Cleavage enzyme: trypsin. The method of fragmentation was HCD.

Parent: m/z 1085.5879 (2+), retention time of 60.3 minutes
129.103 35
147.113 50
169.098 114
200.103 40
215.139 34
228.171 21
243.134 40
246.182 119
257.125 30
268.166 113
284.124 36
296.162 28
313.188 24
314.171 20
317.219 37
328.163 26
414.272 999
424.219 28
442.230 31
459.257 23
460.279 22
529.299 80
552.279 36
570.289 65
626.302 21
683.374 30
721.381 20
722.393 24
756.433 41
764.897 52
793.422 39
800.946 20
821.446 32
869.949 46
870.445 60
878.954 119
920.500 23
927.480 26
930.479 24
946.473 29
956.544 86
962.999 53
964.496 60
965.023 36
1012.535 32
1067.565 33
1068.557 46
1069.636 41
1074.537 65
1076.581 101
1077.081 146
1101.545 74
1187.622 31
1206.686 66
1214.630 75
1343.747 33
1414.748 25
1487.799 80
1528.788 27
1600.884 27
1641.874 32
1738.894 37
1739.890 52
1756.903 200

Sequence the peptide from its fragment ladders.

Neutral mass 2169.161 Da (precursor m/z 1085.5879, 2+).

In the y series, reading runs from the C-terminus and begins at water plus a proton (19.018):
y1 147.113: +128.095 = K
y2 246.182: +99.069 = V
y3 317.219: +71.037 = A
y4 414.272: +97.053 = P
y5 529.299: +115.027 = D
y7 756.433: +227.134 = maybe A + R, or L/I + N, or Q + V; order not shown
y9 956.544: +200.111 = maybe L/I + S, or T + V; order not shown
y10 1069.636: +113.092 = L/I
y11 1206.686: +137.050 = H
y12 1343.747: +137.061 = H
y14 1487.799: +144.052 = maybe G + S; order not shown
y15 1600.884: +113.085 = L/I
Step from the final y ion to the whole peptide (MH+): 569.28 = residues not identified by this step

In the b series, reading runs from the N-terminus and begins at a proton (1.007):
b2 243.134: +242.127 = maybe E + L/I, or K + N; order not shown
b3 314.171: +71.037 = A
b4 442.230: +128.059 = Q
b5 570.289: +128.059 = Q
b6 683.374: +113.085 = L/I
b ion 1101.545: +418.171 = residues not identified by this step
b ion 1214.630: +113.085 = L/I
b ion 1414.748: +200.118 = maybe L/I + S, or T + V; order not shown
b ion 1528.788: +114.040 = N
b ion 1641.874: +113.086 = L/I
b ion 1756.903: +115.029 = D

These steps get as far as [gap 242.127]AQQL[gap 144.052]HHL[gap 200.118]NLDPAVK, leaving the gaps open. L stands for leucine or isoleucine, which have the same mass.

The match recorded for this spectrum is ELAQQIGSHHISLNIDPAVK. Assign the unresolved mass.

242.127 = EL (calculated 242.127)
144.052 = GS (calculated 144.053)
200.118 = SL (calculated 200.116)
Total: 2169.154 Da calculated, 2169.161 Da from the precursor.

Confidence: high, 99%
Peaks accounted for: y1 147.113, y2 246.182, y3 317.219, y4 414.272, y5 529.299, y7 756.433, y9 956.544, y10 1069.636, y11 1206.686, y12 1343.747, y14 1487.799, y15 1600.884, y15 2+ 800.946, b2 243.134, b3 314.171, b4 442.230, b5 570.289, b6 683.374, b10 1101.545, b11 1214.630, b13 1414.748, b14 1528.788, b14 2+ 764.897, b15 1641.874, b15 2+ 821.446, b16 1756.903, b16 2+ 878.954, b17 2+ 927.480, b18 2+ 962.999, b19 2+ 1012.535, y1-H2O 129.103, y2-H2O 228.171, b3-H2O 296.162, b4-H2O 424.219, b5-H2O 552.279, b9-H2O 946.473, b16-H2O 1738.894, b16-H2O 2+ 869.949, b16-NH3 2+ 870.445, a2 215.139, precursor-H2O 2+ 1076.581, precursor-NH3 2+ 1077.081, internal-PA 169.098, internal-AQ 200.103, internal-QQ 257.125, internal-PAV 268.166, internal-DPA 284.124, internal-LAQ 313.188, internal-AQQ 328.163, b16-H2O isotope 1739.890